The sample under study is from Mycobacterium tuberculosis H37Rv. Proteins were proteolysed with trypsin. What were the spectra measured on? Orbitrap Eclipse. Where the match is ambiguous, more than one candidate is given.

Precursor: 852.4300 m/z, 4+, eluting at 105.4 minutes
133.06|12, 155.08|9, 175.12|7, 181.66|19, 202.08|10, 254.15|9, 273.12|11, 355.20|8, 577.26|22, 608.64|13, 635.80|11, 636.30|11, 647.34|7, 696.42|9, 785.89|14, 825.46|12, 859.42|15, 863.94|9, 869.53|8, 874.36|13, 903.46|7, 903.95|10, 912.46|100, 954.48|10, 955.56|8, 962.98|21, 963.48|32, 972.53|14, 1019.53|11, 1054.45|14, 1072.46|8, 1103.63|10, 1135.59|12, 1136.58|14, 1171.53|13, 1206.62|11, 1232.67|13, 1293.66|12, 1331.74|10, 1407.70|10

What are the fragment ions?
155.08	internal PG
175.12	y1
202.08	b2
254.15	internal PGV
273.12	b3
355.20	internal TPGV
608.64	y16 3+
647.34	y11 2+
696.42	y6
785.89	y13 2+
825.46	y7
863.94	y15 2+
874.36	b9
903.46	y16-H2O 2+
903.95	y16-NH3 2+
912.46	y16 2+
954.48	y17-NH3 2+
962.98	y17 2+
963.48	y17 2+ isotope
972.53	y8
1019.53	y18 2+
1054.45	b11-H2O
1072.46	b11
1135.59	y9
1171.53	b12
1206.62	y10
1293.66	y11
1407.70	y12

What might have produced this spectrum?
NSAATNEADPTVVVLTPGVYNSAYFEHSLLAR
Match probability: 0.99
Runners-up: nothing close

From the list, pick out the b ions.
b2, b3, b9, b11 and b12.

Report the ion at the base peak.
The annotation at m/z 912.46 is y16 2+, which stands for the last 16 residues (PGVYNSAYFEHSLLAR), charge 2+.

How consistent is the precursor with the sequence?
m/z calculated: 852.4283. Resulting error: +2.0 ppm.

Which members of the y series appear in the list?
y1, y6, y7, y8, y9, y10, y11, y12, y13, y15, y16, y17 and y18.